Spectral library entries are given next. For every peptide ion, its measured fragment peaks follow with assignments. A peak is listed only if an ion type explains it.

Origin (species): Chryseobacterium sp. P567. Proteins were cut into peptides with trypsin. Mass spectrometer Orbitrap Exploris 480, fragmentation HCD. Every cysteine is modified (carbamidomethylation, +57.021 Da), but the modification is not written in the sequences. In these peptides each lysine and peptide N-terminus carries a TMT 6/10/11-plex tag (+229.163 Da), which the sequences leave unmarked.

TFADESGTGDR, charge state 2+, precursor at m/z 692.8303
(112.087, 11%) <imm R-NH3>
(158.092, 18%) <y1-NH3>
(159.076, 4%) <internal-GT>
(175.119, 100%) <y1>
(230.170, 56%) <intact tag>
(273.119, 10%) <y2-NH3>
(303.223, 18%) <a1>
(330.141, 15%) <y3-NH3>
(331.218, 36%) <b1>
(347.167, 4%) <y3>
(431.188, 5%) <y4-NH3>
(448.215, 4%) <y4>
(450.291, 9%) <a2>
(478.286, 18%) <b2>
(488.210, 6%) <y5-NH3>
(505.237, 8%) <y5>
(521.326, 4%) <a3>
(549.323, 17%) <b3>
(575.242, 3%) <y6-NH3>
(592.268, 38%) <y6>
(664.350, 79%) <b4>
(683.825, 33%) <precursor-H2O^2>
(703.299, 7%) <y7-H2O>
(721.310, 81%) <y7>
(765.398, 8%) <a5>
(793.392, 34%) <b5>
(836.335, 15%) <y8>
(852.430, 4%) <a6>
(880.424, 16%) <b6>
(907.373, 21%) <y9>
(919.434, 4%) <b7-H2O>
(937.444, 18%) <b7>
(1020.482, 4%) <b8-H2O>
(1038.493, 11%) <b8>
(1054.441, 43%) <y10>
(1095.511, 6%) <b9>
(1210.536, 41%) <b10>
Confidence: 99%

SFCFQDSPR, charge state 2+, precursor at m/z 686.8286
(112.087, 6%) <imm R-NH3>
(120.081, 18%) <imm F>
(158.092, 7%) <y1-NH3>
(175.119, 27%) <y1>
(230.170, 49%) <intact tag>
(244.092, 3%) <internal-QD>
(255.145, 36%) <y2-NH3>
(272.172, 18%) <y2>
(289.207, 8%) <a1>
(308.106, 4%) <internal-FC>
(317.202, 18%) <b1>
(341.193, 5%) <y3-H2O>
(342.177, 8%) <y3-NH3>
(359.204, 100%) <y3>
(436.275, 7%) <a2>
(464.271, 16%) <b2>
(474.232, 4%) <y4>
(596.306, 8%) <a3>
(602.288, 4%) <y5>
(624.301, 33%) <b3>
(677.821, 12%) <precursor-H2O^2>
(743.374, 9%) <a4>
(749.354, 8%) <y6>
(771.369, 18%) <b4>
(871.432, 7%) <a5>
(899.427, 13%) <b5>
(909.386, 11%) <y7>
(997.427, 3%) <b6-NH3>
(1014.454, 83%) <b6>
(1056.456, 17%) <y8>
(1073.491, 6%) <a7>
(1083.476, 4%) <b7-H2O>
(1101.487, 17%) <b7>
Confidence: 99%